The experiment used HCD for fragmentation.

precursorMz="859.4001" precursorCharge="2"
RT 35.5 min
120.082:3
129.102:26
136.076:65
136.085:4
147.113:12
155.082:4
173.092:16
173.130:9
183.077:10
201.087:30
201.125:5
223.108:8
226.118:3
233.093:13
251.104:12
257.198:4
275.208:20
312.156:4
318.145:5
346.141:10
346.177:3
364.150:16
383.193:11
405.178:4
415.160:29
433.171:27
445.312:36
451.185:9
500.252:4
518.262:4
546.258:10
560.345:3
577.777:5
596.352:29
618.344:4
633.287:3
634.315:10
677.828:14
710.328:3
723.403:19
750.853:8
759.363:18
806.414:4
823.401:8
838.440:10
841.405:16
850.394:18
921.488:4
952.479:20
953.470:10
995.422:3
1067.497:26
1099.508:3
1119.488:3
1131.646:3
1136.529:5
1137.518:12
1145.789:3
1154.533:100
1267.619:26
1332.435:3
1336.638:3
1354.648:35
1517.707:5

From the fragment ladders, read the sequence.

Precursor m/z 859.4001, charge 2+, neutral mass 1716.786 Da.

We read the y series from the C-terminus, starting from water plus a proton (19.018):
y1 147.113: +128.095 = K
y2 275.208: +128.095 = K
y4 445.312: +170.104 = a mass that would fit A + V, or G + L/I
y5 560.345: +115.033 = D
y6 723.403: +163.058 = Y
y7 838.440: +115.037 = D
y8 952.479: +114.039 = N
y9 1067.497: +115.018 = D
y10 1154.533: +87.036 = S
y11 1267.619: +113.086 = L/I
y12 1354.648: +87.029 = S
y13 1517.707: +163.059 = Y
Step from the last y ion to MH+: 200.09 = a mass that would fit A + E

Here is the b series, read from the N-terminus and starting from a proton (1.007):
b2 201.087: +200.080 = a mass that would fit A + E
b3 364.150: +163.063 = Y
b4 451.185: +87.035 = S

Combined: <gap 200.080>YSLSDNDYD<gap 170.104>KK. These steps give only the mass of each gap. Each L may be isoleucine.

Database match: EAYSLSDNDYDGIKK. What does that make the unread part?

200.080 Da is EA, whose residues add up to 200.080.
170.104 Da is GI, whose residues add up to 170.106.
Peptide mass: 1716.784 Da (calculated).

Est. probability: 99%
Peak identities:
y1+: 147.113
y2+: 275.208
y4+: 445.312
y5+: 560.345
y6+: 723.403
y7+: 838.440
y8+: 952.479
y9+: 1067.497
y10+: 1154.533
y10++: 577.777
y11+: 1267.619
y11++: 634.315
y12+: 1354.648
y12++: 677.828
y13+: 1517.707
y13++: 759.363
b2+: 201.087
b3+: 364.150
b4+: 451.185
y1-H2O+: 129.102
y2-H2O+: 257.198
y10-H2O+: 1136.529
y10-NH3+: 1137.518
y12-H2O+: 1336.638
y13-NH3++: 750.853
b2-H2O+: 183.077
b3-H2O+: 346.141
b4-H2O+: 433.171
b5-H2O+: 546.258
b6-H2O+: 633.287
a2+: 173.092
precursor-H2O++: 850.394
internal SL-CO: 173.130
internal SL: 201.125
internal YS-CO: 223.108
internal YS-H2O: 233.093
internal YS: 251.104
imm(Y): 136.076